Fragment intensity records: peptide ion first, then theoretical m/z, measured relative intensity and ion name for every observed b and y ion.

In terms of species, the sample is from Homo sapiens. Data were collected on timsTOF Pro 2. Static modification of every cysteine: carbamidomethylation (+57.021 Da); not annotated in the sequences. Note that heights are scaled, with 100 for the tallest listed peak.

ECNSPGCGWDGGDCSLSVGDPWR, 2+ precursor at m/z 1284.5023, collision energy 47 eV
{458.251, 20%} "y3",
{573.278, 30%} "y4",
{630.299, 54%} "y5",
{805.260, 94%} "b7",
{816.400, 100%} "y7",
{929.484, 75%} "y8",
{1163.388, 72%} "b10",
{1176.547, 98%} "y10",
{1392.458, 84%} "b13"

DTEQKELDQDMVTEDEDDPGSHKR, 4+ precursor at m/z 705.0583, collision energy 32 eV
{346.124, 51%} "b3",
{440.273, 21%} "y3",
{456.220, 41%} "y8++",
{474.183, 32%} "b4",
{480.219, 63%} "b8++",
{578.255, 55%} "y10++",
{584.326, 34%} "y5",
{601.762, 60%} "b10++",
{602.278, 72%} "b5",
{642.776, 47%} "y11++",
{667.282, 52%} "b11++",
{681.379, 83%} "y6",
{693.300, 70%} "y12++",
{731.321, 38%} "b6",
{742.834, 74%} "y13++",
{796.406, 47%} "y7",
{808.354, 28%} "y14++",
{844.405, 27%} "b7",
{865.868, 42%} "y15++",
{911.433, 33%} "y8",
{959.432, 100%} "b8",
{987.411, 26%} "y17++",
{1202.517, 47%} "b10",
{1284.545, 30%} "y11",
{1333.558, 10%} "b11",
{1385.593, 41%} "y12"

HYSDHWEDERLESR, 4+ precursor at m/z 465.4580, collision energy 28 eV
{262.151, 27%} "y2",
{395.214, 100%} "y6++",
{452.728, 42%} "y7++",
{503.188, 71%} "b4",
{504.278, 30%} "y4",
{517.249, 34%} "y8++",
{535.702, 35%} "b8++",
{610.289, 44%} "y9++",
{640.247, 33%} "b5",
{678.818, 3%} "y10++",
{779.848, 25%} "y12++",
{789.421, 35%} "y6"

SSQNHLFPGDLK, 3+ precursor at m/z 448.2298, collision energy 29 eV
{417.173, 50%} "b4",
{432.245, 94%} "y4",
{520.780, 100%} "y9++",
{529.298, 44%} "y5",
{554.232, 69%} "b5",
{667.316, 41%} "b6",
{676.366, 27%} "y6",
{789.451, 42%} "y7",
{926.509, 41%} "y8"

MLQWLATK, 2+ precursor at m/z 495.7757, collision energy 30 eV
{248.160, 75%} "y2",
{319.198, 63%} "y3",
{373.190, 100%} "b3",
{432.282, 79%} "y4",
{618.361, 68%} "y5",
{746.420, 81%} "y6",
{844.439, 75%} "b7",
{859.504, 58%} "y7"

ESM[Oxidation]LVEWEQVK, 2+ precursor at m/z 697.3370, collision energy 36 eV
{364.117, 26%} "b3",
{374.240, 26%} "y3",
{477.201, 30%} "b4",
{503.282, 38%} "y4",
{576.270, 25%} "b5",
{689.362, 41%} "y5",
{705.312, 20%} "b6",
{818.404, 100%} "y6",
{891.392, 8%} "b7",
{917.473, 92%} "y7",
{1030.557, 49%} "y8",
{1177.592, 11%} "y9"

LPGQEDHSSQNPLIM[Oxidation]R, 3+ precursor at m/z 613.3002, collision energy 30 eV
{322.154, 43%} "y2",
{389.180, 70%} "b7++",
{396.224, 47%} "b4",
{432.696, 100%} "b8++",
{435.238, 95%} "y3",
{548.323, 66%} "y4",
{597.263, 37%} "b11++",
{599.803, 49%} "y10++",
{645.375, 46%} "y5",
{645.789, 51%} "b12++",
{657.317, 4%} "y11++",
{759.418, 29%} "y6",
{777.353, 45%} "b7",
{785.868, 52%} "y13++",
{814.378, 88%} "y14++",
{862.905, 32%} "y15++",
{887.477, 31%} "y7",
{951.417, 37%} "b9",
{974.509, 28%} "y8",
{1061.541, 46%} "y9",
{1193.518, 23%} "b11"